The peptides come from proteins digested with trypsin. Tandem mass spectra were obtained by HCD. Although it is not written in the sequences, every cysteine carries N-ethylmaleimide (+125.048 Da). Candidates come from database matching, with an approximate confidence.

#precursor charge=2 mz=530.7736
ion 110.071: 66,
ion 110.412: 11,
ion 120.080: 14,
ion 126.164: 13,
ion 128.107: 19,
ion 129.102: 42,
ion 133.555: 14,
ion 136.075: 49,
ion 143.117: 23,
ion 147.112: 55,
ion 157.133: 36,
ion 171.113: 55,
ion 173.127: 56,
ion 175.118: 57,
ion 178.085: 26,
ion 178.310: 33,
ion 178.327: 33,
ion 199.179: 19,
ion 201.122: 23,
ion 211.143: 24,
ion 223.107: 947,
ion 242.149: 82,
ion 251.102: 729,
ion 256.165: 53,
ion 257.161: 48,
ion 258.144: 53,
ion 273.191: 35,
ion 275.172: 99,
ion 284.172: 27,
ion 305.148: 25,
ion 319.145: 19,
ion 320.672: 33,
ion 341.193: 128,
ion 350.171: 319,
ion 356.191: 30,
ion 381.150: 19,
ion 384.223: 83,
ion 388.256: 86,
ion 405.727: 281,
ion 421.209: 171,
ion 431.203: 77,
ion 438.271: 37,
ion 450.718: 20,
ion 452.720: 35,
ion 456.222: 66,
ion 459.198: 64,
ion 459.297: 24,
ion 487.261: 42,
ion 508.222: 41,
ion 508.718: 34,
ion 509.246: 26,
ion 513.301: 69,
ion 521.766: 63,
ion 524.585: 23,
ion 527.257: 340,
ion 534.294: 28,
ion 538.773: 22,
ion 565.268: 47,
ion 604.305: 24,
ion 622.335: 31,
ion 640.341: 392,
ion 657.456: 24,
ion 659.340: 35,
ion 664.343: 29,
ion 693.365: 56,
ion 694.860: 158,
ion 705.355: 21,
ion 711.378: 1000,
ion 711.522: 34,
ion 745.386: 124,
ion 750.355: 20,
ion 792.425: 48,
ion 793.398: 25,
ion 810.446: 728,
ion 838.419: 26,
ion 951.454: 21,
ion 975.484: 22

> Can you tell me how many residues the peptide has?
Number of residues: 10.

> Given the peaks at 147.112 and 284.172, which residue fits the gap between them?
The distance between the peaks is 137.060, which fits the residue mass of histidine (H), 137.059.

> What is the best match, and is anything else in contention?
1. SYVAIADGHK - confident

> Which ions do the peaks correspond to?
immonium H = 110.07 | y1-H2O = 129.10 | immonium Y = 136.08 | int. VA-CO = 143.12 | y1 = 147.11 | int. VA = 171.11 | a2 = 223.11 | b2 = 251.10 | int. AIA = 256.17 | y2 = 284.17 | y6++ = 320.67 | y3 = 341.19 | b3 = 350.17 | y7++ = 356.19 | int. ADGH = 381.15 | y8++ = 405.73 | b4 = 421.21 | y4 = 456.22 | y9++ = 487.26 | y5-H2O = 509.25 | prec-H2O++ = 521.77 | y5 = 527.26 | b5 = 534.29 | y6-H2O = 622.34 | y6 = 640.34 | y7-H2O = 693.37 | y7 = 711.38 | y8 = 810.45

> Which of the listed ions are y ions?
y1, y2, y3, y4, y5, y6, y7, y8 and y9.